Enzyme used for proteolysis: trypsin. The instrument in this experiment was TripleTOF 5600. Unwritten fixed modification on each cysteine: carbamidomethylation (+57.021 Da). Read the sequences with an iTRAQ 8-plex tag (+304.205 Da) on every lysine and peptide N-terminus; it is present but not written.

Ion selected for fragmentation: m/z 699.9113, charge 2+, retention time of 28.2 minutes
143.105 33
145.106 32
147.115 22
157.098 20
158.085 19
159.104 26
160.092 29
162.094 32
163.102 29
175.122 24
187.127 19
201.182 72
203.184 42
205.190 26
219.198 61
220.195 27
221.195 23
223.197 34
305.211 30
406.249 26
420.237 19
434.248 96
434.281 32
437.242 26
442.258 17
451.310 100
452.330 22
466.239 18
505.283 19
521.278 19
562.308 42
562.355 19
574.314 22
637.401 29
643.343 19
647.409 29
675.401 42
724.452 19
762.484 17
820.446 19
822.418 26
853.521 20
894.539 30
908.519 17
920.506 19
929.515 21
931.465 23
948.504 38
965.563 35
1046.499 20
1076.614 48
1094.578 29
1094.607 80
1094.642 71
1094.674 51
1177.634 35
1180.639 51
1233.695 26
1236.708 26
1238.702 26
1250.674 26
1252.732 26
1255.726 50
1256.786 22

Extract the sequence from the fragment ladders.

The precursor has m/z 699.9113 and charge 2+, which gives a neutral mass of 1397.808 Da.

The y series is read from the C-terminus and starts from water plus a proton (19.018):
y1 451.310: +432.292 = K(+304.21)
y2 637.401: +186.091 = W
y 894.539: +257.138 = a gap, perhaps R + T
y 965.563: +71.024 = A
Step from the last y ion to MH+: 433.25 = E with the terminal +304.21

Starting from a proton (1.007), the b series reads from the N-terminus:
b1 434.248: +433.241 = E with the terminal +304.21
b2 505.283: +71.035 = A
b3 562.308: +57.025 = G
b4 675.401: +113.093 = L/I
b6 948.504: +273.103 = a gap, perhaps C(+57.02) + L/I, or S + W
From the end of the b ladder to the whole peptide (MH+, less water): 432.30 = K(+304.21)

From b 675.401, y 637.401 and the neutral mass: 87.02 = S

This spectrum was matched to EAGLSWK, which has a computed mass of 1397.813 Da. The steps do not tell L from I, so the letters chosen there are not shown by the ladders.

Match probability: 98%
Labelled peaks: 305.211 -> tag ion; 406.249 -> a1; 434.248 -> b1; 434.281 -> y1-NH3; 451.310 -> y1; 505.283 -> b2; 562.308 -> b3; 637.401 -> y2; 675.401 -> b4; 894.539 -> y5; 920.506 -> a6; 948.504 -> b6; 965.563 -> y6